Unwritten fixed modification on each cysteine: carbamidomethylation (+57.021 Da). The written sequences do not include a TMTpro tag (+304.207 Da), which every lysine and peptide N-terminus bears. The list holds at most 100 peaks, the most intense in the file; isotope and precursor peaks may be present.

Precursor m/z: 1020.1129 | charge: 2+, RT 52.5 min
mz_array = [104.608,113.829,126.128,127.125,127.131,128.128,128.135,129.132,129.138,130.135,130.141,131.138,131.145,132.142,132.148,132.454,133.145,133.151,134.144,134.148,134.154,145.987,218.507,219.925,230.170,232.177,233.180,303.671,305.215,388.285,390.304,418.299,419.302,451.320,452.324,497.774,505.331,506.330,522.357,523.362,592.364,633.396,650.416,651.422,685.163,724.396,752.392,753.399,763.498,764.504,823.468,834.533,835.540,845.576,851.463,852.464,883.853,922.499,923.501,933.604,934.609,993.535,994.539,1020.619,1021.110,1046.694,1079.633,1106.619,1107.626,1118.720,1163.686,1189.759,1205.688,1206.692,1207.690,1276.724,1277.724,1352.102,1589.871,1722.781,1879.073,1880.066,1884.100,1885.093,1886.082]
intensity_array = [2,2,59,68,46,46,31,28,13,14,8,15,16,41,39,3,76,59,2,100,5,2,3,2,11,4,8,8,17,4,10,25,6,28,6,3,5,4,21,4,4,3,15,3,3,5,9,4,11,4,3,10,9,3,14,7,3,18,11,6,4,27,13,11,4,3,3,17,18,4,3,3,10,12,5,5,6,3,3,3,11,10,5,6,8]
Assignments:
451.320 → y1
522.357 → y2
650.416 → y3
763.498 → y4
834.533 → y5
933.604 → y6
1046.694 → y7
418.299 → b1
505.331 → b2
592.364 → b3
752.392 → b4
851.463 → b5
922.499 → b6
993.535 → b7
1106.619 → b8
1205.688 → b9
1276.724 → b10
633.396 → y3-17
390.304 → a1
724.396 → a4
823.468 → a5
305.215 → cleaved tag
126.128 → reporter
127.125 → reporter
127.131 → reporter
128.128 → reporter
128.135 → reporter
129.132 → reporter
129.138 → reporter
130.135 → reporter
130.141 → reporter
131.138 → reporter
131.145 → reporter
132.142 → reporter
132.148 → reporter
133.145 → reporter
133.151 → reporter
134.144 → reporter
134.148 → reporter
134.154 → reporter
419.302 → b1 M+1
452.324 → y1 M+1
523.362 → y2 M+1
651.422 → y3 M+1
753.399 → b4 M+1
764.504 → y4 M+1
835.540 → y5 M+1
852.464 → b5 M+1
923.501 → b6 M+1
934.609 → y6 M+1
994.539 → b7 M+1
1107.626 → b8 M+1
1206.692 → b9 M+1
1207.690 → b9 M+2
1277.724 → b10 M+1
ID: LSSCVAALVALQAK
Confidence in the match: firm
Explained intensity: 88%; Bond coverage: 13 of 13; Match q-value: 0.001; Protein match: Zinc finger protein 592 (ZNF592, Q92610); Order not fixed by the main ion series: none

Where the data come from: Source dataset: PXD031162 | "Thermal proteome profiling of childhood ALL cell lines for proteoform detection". Species sampled: Homo sapiens. The sample: material: cells; health: childhood B cell precursor acute lymphoblastic leukemia; extract: soluble protein after heat treatment; fraction: 56. Digested with trypsin. The measurements used Q Exactive HF as the mass spectrometer and HCD for fragmentation.